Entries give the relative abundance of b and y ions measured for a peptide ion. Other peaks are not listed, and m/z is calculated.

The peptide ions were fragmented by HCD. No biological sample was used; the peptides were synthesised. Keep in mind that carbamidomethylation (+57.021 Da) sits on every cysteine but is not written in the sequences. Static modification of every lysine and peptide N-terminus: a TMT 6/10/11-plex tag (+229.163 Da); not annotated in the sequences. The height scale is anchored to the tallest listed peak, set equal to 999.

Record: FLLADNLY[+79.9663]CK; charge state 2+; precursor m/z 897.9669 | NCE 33
376.276 = 430 y1 / 377.239 = 929 b1 / 490.323 = 999 b2 / 536.306 = 310 y2
603.407 = 779 b3 / 674.444 = 360 b4 / 709.851 = 20 y9^2 / 779.336 = 260 y3
789.471 = 839 b5 / 892.420 = 160 y4 / 903.514 = 200 b6 / 1006.463 = 539 y5
1016.598 = 130 b7 / 1121.490 = 230 y6 / 1192.527 = 330 y7 / 1259.627 = 60 b8
1305.611 = 230 y8 / 1418.695 = 160 y9 / 1419.658 = 100 b9

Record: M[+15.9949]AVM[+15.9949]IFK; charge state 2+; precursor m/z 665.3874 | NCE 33
376.276 = 999 y1 / 377.206 = 719 b1 / 392.235 = 50 y4^2 / 448.243 = 400 b2
523.344 = 889 y2 / 547.311 = 599 b3 / 636.428 = 559 y3 / 694.347 = 160 b4
783.464 = 280 y4 / 807.431 = 80 b5 / 882.532 = 180 y5 / 953.569 = 270 y6

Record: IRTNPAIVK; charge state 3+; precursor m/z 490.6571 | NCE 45
250.181 = 90 b2^2 / 300.705 = 30 b3^2 / 343.254 = 220 b1 / 357.727 = 170 b4^2
376.276 = 999 y1 / 406.253 = 380 b5^2 / 441.772 = 340 b6^2 / 475.344 = 579 y2
499.355 = 40 b2 / 564.359 = 20 y8^2 / 588.428 = 270 y3 / 600.403 = 40 b3
659.465 = 130 y4 / 714.446 = 120 b4 / 756.518 = 100 y5 / 811.499 = 50 b5
882.536 = 160 b6 / 995.620 = 50 b7

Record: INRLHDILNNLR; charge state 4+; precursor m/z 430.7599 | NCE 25
175.119 = 50 y1 / 288.203 = 50 y2 / 288.519 = 20 b5^3 / 315.190 = 30 y5^2
326.861 = 509 b6^3 / 364.556 = 80 b7^3 / 402.246 = 150 y3 / 432.274 = 80 b5^2
440.265 = 40 b9^3 / 489.788 = 999 b6^2 / 516.289 = 430 y4 / 546.330 = 579 b7^2
602.872 = 110 b8^2 / 629.373 = 160 y5 / 659.893 = 50 b9^2 / 716.915 = 10 b10^2
742.457 = 10 y6

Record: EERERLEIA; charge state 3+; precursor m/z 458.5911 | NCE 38
203.139 = 250 y2 / 322.682 = 278 b3^2 / 359.213 = 971 b1 / 387.203 = 167 b4^2
443.759 = 388 y7^2 / 465.254 = 194 b5^2 / 488.255 = 250 b2 / 508.280 = 999 y8^2
521.796 = 55 b6^2 / 586.317 = 250 b7^2 / 601.367 = 83 y5 / 730.409 = 111 y6

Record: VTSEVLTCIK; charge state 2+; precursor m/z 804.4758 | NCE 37
329.239 = 999 b1 / 376.276 = 679 y1 / 430.286 = 90 b2 / 489.360 = 80 y2
517.318 = 70 b3 / 646.361 = 290 b4 / 649.390 = 130 y3 / 745.429 = 220 b5
750.438 = 160 y4 / 858.513 = 120 b6 / 863.522 = 120 y5 / 959.561 = 60 b7
962.591 = 50 y6 / 1091.633 = 40 y7 / 1119.592 = 30 b8 / 1178.665 = 40 y8

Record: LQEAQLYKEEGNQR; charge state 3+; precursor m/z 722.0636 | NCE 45
175.119 = 659 y1 / 303.178 = 140 y2 / 343.254 = 779 b1 / 417.220 = 60 y3
471.313 = 729 b2 / 474.242 = 649 y4 / 545.296 = 20 y7^2 / 600.355 = 999 b3
603.284 = 360 y5 / 626.828 = 30 y8^2 / 671.393 = 539 b4 / 683.370 = 20 y9^2
716.932 = 10 b8^2 / 732.327 = 150 y6 / 747.399 = 10 y10^2 / 782.918 = 20 y11^2
799.451 = 599 b5 / 847.439 = 10 y12^2 / 874.485 = 30 b11^2 / 912.535 = 190 b6
1075.599 = 80 b7 / 1089.585 = 60 y7 / 1252.648 = 50 y8 / 1365.732 = 30 y9
1564.828 = 10 y11

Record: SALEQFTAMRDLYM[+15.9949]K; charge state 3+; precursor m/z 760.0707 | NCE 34
317.202 = 559 b1 / 376.276 = 799 y1 / 388.239 = 679 b2 / 501.323 = 759 b3
523.311 = 120 y2 / 630.366 = 999 b4 / 682.863 = 160 b10^2 / 686.374 = 80 y3
687.360 = 40 y9^2 / 740.377 = 759 b11^2 / 758.425 = 879 b5 / 796.919 = 160 b12^2
799.459 = 80 y4 / 878.451 = 200 b13^2 / 905.493 = 400 b6 / 914.485 = 280 y5
945.986 = 40 y13^2 / 1006.541 = 320 b7 / 1077.578 = 240 b8 / 1208.618 = 120 b9
1902.929 = 240 b14

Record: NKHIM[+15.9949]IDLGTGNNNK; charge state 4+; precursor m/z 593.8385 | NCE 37
245.663 = 10 y2^2 / 280.181 = 40 b3^3 / 302.684 = 20 y3^2 / 317.876 = 90 b4^3
344.213 = 20 b1 / 351.239 = 50 b2^2 / 359.706 = 10 y4^2 / 366.888 = 360 b5^3
376.276 = 629 y1 / 404.583 = 80 b6^3 / 419.769 = 559 b3^2 / 442.925 = 819 b7^3
476.311 = 460 b4^2 / 480.620 = 40 b8^3 / 490.319 = 470 y2 / 499.627 = 90 b9^3
533.309 = 10 b10^3 / 549.828 = 360 b5^2 / 552.317 = 30 b11^3 / 590.331 = 20 b12^3
604.362 = 250 y3 / 606.370 = 130 b6^2 / 663.884 = 999 b7^2 / 718.405 = 80 y4
720.426 = 200 b8^2 / 748.937 = 310 b9^2 / 775.426 = 70 y5 / 799.460 = 50 b10^2
827.971 = 70 b11^2 / 838.530 = 40 b3 / 876.474 = 30 y6 / 884.993 = 50 b12^2
933.495 = 30 y7 / 951.614 = 20 b4

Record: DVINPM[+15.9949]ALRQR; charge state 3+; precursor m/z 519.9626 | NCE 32
175.119 = 310 y1 / 303.178 = 70 y2 / 322.204 = 80 y5^2 / 345.197 = 130 b1
444.266 = 500 b2 / 459.279 = 30 y3 / 501.269 = 30 y8^2 / 557.350 = 519 b3
572.363 = 20 y4 / 607.345 = 130 y10^2 / 628.355 = 130 b9^2 / 643.400 = 270 y5
671.393 = 999 b4 / 692.384 = 130 b10^2 / 768.445 = 30 b5

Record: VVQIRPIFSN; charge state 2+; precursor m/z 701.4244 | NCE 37
329.239 = 579 b1 / 428.307 = 350 b2 / 556.366 = 939 b3 / 669.450 = 809 b4
733.399 = 819 y6 / 846.483 = 260 y7 / 974.542 = 450 y8 / 1073.610 = 999 y9